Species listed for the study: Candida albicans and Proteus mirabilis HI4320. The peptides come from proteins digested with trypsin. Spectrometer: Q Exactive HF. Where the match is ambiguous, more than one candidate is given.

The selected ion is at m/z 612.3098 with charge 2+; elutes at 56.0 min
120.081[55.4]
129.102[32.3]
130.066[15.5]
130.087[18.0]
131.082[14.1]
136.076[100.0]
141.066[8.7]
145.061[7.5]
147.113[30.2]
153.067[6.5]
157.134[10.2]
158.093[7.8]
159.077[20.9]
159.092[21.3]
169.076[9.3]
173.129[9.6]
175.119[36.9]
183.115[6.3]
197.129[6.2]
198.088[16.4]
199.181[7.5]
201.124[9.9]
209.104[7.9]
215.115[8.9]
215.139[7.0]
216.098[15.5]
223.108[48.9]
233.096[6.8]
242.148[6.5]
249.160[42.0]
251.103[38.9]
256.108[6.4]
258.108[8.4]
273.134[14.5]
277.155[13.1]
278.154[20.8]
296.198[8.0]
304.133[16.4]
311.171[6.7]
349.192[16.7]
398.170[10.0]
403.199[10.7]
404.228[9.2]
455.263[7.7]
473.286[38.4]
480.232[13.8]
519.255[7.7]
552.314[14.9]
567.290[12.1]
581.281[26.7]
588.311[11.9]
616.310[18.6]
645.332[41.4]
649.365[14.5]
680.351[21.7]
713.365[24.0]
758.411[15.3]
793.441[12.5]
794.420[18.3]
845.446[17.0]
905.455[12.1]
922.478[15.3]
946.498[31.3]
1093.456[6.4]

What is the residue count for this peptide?
12 residues.

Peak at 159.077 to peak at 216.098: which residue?
The spacing comes out at 57.021. That corresponds to glycine (G), residue mass 57.021.

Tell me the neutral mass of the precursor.
Take the m/z, subtract 1.00728, multiply what remains by 2, and you get 1222.605 Da.

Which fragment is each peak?
147.113 [y1], 278.154 [y2], 349.192 [y3], 480.232 [y4], 581.281 [y5], 680.351 [y6], 793.441 [y7], 159.077 [b2], 216.098 [b3], 129.102 [y1-H2O], 130.087 [y1-NH3], 141.066 [b2-H2O], 198.088 [b3-H2O], 131.082 [a2], 304.133 [TMA internal], 403.199 [VTMA internal]

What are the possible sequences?
1. ASGSQLVTMAMK | 99%
Probable second peptide in the scan: LYTSLGDAAVGR, charge 2, m/z 611.82; its peaks: 175.119 [y1], 277.155 [b2], 473.286 [y5], 588.311 [y6], 645.332 [y7], 845.446 [y9], 946.498 [y10]